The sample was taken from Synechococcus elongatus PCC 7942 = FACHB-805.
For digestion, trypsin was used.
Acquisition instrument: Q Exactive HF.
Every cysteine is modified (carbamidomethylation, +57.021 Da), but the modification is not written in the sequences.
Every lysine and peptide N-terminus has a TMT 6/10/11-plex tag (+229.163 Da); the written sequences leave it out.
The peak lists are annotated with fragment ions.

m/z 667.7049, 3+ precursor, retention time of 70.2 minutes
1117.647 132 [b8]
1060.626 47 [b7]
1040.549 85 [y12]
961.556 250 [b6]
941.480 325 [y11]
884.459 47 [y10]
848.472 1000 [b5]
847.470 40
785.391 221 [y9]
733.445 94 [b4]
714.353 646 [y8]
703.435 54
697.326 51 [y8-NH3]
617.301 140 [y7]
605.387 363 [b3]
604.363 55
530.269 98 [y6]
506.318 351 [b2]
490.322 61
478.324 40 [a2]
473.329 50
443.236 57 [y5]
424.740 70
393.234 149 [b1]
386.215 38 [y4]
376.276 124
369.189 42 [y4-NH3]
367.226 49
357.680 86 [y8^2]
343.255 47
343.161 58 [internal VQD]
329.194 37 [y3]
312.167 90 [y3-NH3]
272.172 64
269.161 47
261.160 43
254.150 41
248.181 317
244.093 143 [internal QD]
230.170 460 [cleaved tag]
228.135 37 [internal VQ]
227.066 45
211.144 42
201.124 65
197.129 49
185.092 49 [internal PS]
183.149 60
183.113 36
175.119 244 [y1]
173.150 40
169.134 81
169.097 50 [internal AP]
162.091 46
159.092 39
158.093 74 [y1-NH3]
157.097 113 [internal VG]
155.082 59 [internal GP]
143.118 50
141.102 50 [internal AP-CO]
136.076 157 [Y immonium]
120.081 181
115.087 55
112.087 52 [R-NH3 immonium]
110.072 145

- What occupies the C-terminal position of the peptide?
  Arginine (R)

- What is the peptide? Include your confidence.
  YIVQDLVGVAPSSGGPGR
Confidence: 0.99
Other candidates: -

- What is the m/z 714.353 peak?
  The signal at m/z 714.353 is annotated y8: the last 8 residues (PSSGGPGR), charge 1+.

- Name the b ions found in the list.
  b1, b2, b3, b4, b5, b6, b7 and b8.

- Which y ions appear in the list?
  y1, y3, y4, y5, y6, y7, y8, y9, y10, y11 and y12.

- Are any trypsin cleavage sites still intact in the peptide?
  Zero.